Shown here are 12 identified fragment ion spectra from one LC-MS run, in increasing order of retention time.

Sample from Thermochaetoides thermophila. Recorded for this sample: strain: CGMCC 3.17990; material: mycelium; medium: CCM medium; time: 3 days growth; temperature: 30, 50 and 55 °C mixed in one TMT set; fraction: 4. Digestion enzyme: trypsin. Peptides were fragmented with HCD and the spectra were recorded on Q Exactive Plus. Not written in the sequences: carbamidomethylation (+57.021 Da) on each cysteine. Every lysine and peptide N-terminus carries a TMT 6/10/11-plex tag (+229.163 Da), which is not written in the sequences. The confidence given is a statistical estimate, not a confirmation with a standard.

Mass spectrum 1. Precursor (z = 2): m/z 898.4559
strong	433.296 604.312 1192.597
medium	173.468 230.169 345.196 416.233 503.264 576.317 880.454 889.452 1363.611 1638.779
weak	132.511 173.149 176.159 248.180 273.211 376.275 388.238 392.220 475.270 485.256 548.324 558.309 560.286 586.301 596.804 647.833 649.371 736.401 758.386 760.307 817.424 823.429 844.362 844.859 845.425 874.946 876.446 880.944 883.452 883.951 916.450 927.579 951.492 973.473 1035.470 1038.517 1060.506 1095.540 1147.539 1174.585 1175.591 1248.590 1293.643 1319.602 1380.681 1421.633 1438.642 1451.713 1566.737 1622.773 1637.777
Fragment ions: tag ion 230.169, b1 345.196, y1 376.275, a2 388.238, b2 416.233, y2 433.296, a3 475.270, b3-H2O 485.256, b3 503.264, y3 548.324, a4 576.317, b4-H2O 586.301, y11 2+ 596.804, b4 604.312, y4 649.371, y5 736.401, b6 758.386, a7 817.424, y6 823.429, b7 845.425, y7 880.454, parent-H2O 2+ 889.452, b8 916.450, y8 951.492, b9 973.473, y9 1038.517, b10 1060.506, y10 1095.540, b11 1147.539, y11-H2O 1174.585, y11-H2O isotope 1175.591, y11 1192.597, b12 1248.590, y12 1293.643, b13 1363.611, y13 1380.681, y14 1451.713
Possible identities:
  DASTPGSAGSSTDGK - high

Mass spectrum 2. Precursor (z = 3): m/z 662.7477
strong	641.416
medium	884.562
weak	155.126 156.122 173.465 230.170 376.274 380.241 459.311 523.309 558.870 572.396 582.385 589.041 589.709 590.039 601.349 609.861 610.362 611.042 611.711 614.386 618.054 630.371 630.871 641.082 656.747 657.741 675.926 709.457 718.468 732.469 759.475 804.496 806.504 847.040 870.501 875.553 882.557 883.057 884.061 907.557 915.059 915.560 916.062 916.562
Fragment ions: tag ion 230.170, y1 376.274, b3 2+ 380.241, y2-CH4SO 459.311, y2 523.309, b4 2+ 558.870, y3-CH4SO 572.396, y6-CH4SO 2+ 582.385, y6 2+ 614.386, parent-CH4SO 3+ 641.416, parent-H2O 3+ 656.747, b6 2+ 675.926, y4-CH4SO 709.457, b7 2+ 732.469, b3 759.475, y5-CH4SO 806.504, y5 870.501
Possible identities:
  KGDKPHLM(+15.99)K - fairly high

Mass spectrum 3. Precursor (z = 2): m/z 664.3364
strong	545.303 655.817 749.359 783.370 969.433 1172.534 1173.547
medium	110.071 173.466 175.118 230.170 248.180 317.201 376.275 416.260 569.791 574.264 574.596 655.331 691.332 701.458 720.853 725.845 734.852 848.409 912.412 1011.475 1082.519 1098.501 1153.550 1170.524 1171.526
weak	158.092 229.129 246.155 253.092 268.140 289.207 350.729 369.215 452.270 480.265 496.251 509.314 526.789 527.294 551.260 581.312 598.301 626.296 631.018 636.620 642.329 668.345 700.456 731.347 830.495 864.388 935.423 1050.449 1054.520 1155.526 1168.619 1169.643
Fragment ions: y1-NH3 158.092, y1 175.118, y2-NH3 229.129, tag ion 230.170, y2 246.155, a1 289.207, b1 317.201, y4 416.260, a2 452.270, b2 480.265, y5-H2O 527.294, y5 545.303, b3 581.312, parent-H2O 2+ 655.331, parent-NH3 2+ 655.817, b4 668.345, b5 783.370, y8 848.409, b6 912.412, b7 969.433, y9 1011.475, a8 1054.520, b8 1082.519, b9 1153.550
Possible identities:
  SYTSDEGIAR - high

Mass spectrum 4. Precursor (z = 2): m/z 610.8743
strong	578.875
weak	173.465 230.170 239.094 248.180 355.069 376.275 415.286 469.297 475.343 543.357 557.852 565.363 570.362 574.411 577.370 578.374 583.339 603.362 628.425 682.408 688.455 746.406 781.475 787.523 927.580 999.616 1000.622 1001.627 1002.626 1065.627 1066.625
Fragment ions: tag ion 230.170, y1 376.275, b3-CH4SO 469.297, y2 475.343, y3 574.411, parent-CH4SO 2+ 578.875, b4-CH4SO 583.339, b5-CH4SO 682.408, y4 688.455, b5 746.406, b6-CH4SO 781.475, y5 787.523
Possible identities:
  GM(+15.99)VNVVK - fairly high

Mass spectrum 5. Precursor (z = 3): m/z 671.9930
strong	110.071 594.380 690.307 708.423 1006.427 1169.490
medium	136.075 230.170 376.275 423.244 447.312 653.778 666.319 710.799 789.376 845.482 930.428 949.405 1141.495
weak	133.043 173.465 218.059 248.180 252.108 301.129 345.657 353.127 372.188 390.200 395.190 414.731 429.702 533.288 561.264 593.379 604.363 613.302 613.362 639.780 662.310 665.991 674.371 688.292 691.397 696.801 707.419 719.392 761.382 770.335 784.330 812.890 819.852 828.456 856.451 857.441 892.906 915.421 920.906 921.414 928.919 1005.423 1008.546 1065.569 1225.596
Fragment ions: immonium H 110.071, immonium C(cam) 133.043, immonium Y 136.075, internal CG 218.059, tag ion 230.170, internal HN 252.108, internal YH 301.129, y1 376.275, b1 390.200, y5-NH3 2+ 414.731, y5 2+ 423.244, y2 447.312, y7 2+ 533.288, b3 561.264, y3 594.380, y8 2+ 613.302, b9 2+ 653.778, a4 662.310, parent-H2O 3+ 665.991, parent-NH3 3+ 666.319, b4 690.307, y4-NH3 691.397, y4 708.423, b10 2+ 710.799, a5 761.382, b11 2+ 784.330, b5 789.376, y12 2+ 812.890, b12 2+ 819.852, y5-NH3 828.456, y5 845.482, a6 921.414, b6 949.405, b7 1006.427, y6 1008.546, y7 1065.569, a8 1141.495, b8 1169.490, y8 1225.596
Possible identities:
  CGNEVCGYHNFAK - high

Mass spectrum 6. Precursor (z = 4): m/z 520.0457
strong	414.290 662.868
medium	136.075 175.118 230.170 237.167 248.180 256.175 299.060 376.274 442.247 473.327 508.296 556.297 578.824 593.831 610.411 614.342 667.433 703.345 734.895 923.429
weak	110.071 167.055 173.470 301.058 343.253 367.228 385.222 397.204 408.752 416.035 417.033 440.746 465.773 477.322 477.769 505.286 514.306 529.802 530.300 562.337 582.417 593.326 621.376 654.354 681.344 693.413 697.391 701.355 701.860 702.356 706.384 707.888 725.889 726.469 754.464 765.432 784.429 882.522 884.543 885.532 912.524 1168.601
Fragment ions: tag ion 230.170, y1 376.274, b3 2+ 408.752, b4 2+ 465.773, y2 477.322, b5 2+ 529.802, b5 2+ isotope 530.300, b6 2+ 593.831, b8 2+ 707.888, b4-H2O 912.524
Possible identities:
  NKDNQQVEWTK - fairly high

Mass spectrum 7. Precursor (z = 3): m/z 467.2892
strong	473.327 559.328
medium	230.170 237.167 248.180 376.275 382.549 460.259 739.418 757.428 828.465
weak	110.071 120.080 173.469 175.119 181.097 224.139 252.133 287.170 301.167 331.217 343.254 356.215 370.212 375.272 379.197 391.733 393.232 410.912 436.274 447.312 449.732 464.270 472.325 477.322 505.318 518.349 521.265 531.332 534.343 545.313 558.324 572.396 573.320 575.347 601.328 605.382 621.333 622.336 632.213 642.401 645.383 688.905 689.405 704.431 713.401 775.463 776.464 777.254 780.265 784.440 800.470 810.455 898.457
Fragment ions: tag ion 230.170, y2 2+ 237.167, b1 331.217, y1 376.275, b2 460.259, y2 473.327, a3 531.332, b3 559.328, y3 572.396, b5-H2O 739.418, b5 757.428, a6 800.470, b6-H2O 810.455, b6 828.465
Possible identities:
  TEVPTAVPK - high

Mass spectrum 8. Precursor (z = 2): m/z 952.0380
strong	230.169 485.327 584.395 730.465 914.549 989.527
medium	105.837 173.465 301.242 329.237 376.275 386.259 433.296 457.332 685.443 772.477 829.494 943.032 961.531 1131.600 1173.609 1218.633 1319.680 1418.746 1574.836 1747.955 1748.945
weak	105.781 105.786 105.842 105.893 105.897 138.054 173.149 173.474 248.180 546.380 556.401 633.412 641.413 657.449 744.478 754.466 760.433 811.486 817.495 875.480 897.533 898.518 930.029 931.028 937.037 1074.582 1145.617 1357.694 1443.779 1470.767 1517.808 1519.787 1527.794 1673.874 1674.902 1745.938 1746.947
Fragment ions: tag ion 230.169, a1 301.242, b1 329.237, y1 376.275, b2 386.259, y2 433.296, a3 457.332, b3 485.327, y3 546.380, a4 556.401, b4 584.395, y4 633.412, a5 657.449, b5 685.443, y5 730.465, a6 744.478, b6-H2O 754.466, b6 772.477, b7-H2O 811.486, y6 817.495, b7 829.494, y7 914.549, parent-H2O 2+ 943.032, a8 961.531, b8 989.527, y8 1074.582, y9 1131.600, a10 1145.617, b10 1173.609, y10 1218.633, y11 1319.680, b12 1357.694, y12 1418.746, b13 1470.767, y13 1517.808, b14 1527.794, y14 1574.836
Possible identities:
  VGVVTSGCPSPSLGK - high

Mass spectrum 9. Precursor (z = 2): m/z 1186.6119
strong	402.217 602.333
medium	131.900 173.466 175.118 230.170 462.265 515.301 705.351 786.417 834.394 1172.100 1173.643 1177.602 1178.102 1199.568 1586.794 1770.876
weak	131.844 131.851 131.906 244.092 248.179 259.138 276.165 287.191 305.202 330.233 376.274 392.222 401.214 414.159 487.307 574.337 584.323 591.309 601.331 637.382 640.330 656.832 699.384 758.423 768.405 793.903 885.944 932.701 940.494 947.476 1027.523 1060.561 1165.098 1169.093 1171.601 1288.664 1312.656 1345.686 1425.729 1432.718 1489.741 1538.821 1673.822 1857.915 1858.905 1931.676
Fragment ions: y1 175.118, tag ion 230.170, internal EN 244.092, y2-NH3 259.138, y2 276.165, b1 287.191, b2 402.217, internal PGSGD 414.159, y4 462.265, a3 487.307, b3 515.301, a4 574.337, b4-H2O 584.323, y5 591.309, b4 602.333, b5 699.384, y6 705.351, a6 758.423, b6-H2O 768.405, b6 786.417, y15 2+ 793.903, y7 834.394, y17 2+ 885.944, b8 940.494, y8 947.476, b9 1027.523, y9 1060.561, y10 1173.643, parent-H2O 2+ 1177.602, parent-NH3 2+ 1178.102, b11 1199.568, y11 1288.664, b12 1312.656, y12 1345.686, b13 1425.729, y13 1432.718, y14 1489.741, b14 1538.821, y15 1586.794, y16 1673.822, y17 1770.876, y18 1857.915, y18 isotope 1858.905
Possible identities:
  GDISPSPGSGDILIENESVTR - high

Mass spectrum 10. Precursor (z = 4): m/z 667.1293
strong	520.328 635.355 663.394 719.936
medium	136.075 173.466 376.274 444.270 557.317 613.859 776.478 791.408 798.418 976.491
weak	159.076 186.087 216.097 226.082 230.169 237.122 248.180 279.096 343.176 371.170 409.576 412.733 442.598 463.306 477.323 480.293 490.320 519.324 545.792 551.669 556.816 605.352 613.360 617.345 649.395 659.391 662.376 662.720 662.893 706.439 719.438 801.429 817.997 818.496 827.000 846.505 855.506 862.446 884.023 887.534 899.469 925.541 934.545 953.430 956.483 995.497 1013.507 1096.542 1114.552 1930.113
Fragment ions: immonium Y 136.075, internal TG 159.076, internal TGG 216.097, tag ion 230.169, internal YD 279.096, y1 376.274, b4 2+ 444.270, y2 463.306, y3 520.328, b6 2+ 557.317, b7-NH3 2+ 605.352, b7 2+ 613.859, y4-H2O 617.345, y4 635.355, b8 2+ 663.394, b9 2+ 719.936, b10 2+ 776.478, y5 798.418, b11-H2O 2+ 817.997, b11-H2O 2+ isotope 818.496, b11 2+ 827.000, b12-H2O 2+ 846.505, b12 2+ 855.506, b13 2+ 884.023, b4 887.534, y6 899.469, b14-H2O 2+ 925.541, b14 2+ 934.545, y7 956.483, y8-H2O 995.497, y8 1013.507, y9-H2O 1096.542, y9 1114.552
Possible identities:
  ANKDPELVLLTGGTYDGSK - high

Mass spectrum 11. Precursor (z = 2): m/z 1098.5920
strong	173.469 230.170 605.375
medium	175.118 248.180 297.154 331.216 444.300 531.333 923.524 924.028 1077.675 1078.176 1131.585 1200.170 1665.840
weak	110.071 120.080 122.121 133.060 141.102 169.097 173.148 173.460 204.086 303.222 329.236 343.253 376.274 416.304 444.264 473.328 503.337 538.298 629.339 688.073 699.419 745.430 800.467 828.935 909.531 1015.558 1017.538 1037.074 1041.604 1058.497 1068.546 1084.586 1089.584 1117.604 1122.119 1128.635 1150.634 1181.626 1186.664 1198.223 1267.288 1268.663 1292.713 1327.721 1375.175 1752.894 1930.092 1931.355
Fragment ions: immonium F 120.080, y1 175.118, tag ion 230.170, a1 303.222, b1 331.216, a2 416.304, b2 444.300, a3 503.337, b3 531.333, y5 605.375, b5 699.419, b6 800.467, b8 1015.558, y9 1068.546, parent-H2O 2+ 1089.584, b9 1128.635, y10 1181.626, y11 1268.663, y15 1665.840, y16 1752.894
Possible identities:
  TLSPATQSISFNDVAIFR - high

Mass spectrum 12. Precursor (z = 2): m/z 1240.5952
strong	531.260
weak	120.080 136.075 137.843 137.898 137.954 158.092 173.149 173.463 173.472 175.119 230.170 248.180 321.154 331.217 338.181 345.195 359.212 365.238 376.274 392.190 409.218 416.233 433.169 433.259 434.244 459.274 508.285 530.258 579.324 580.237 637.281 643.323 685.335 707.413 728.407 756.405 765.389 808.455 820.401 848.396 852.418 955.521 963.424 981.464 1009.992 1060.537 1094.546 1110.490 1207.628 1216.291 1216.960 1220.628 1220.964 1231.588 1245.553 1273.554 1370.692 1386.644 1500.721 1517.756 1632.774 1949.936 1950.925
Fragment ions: immonium F 120.080, immonium Y 136.075, y1-NH3 158.092, y1 175.119, tag ion 230.170, y2-NH3 321.154, a1 331.217, y2 338.181, b1 359.212, y3-NH3 392.190, y3 409.218, b2 416.233, internal DPGY 433.169, y4 508.285, b3 531.260, y5 579.324, internal PGYDF 580.237, b5 685.335, y7 765.389, a6 820.401, b6 848.396, y8 852.418, b7 963.424, y9 981.464, y10 1094.546, b8 1110.490, y11 1207.628, parent-H2O 2+ 1231.588, a9 1245.553, b9 1273.554, y12 1370.692, b10 1386.644, y13-NH3 1500.721, y13 1517.756, y14 1632.774, y17 1949.936, y17 isotope 1950.925
Possible identities:
  EGDPGYDFYLLESGEAVAYR - high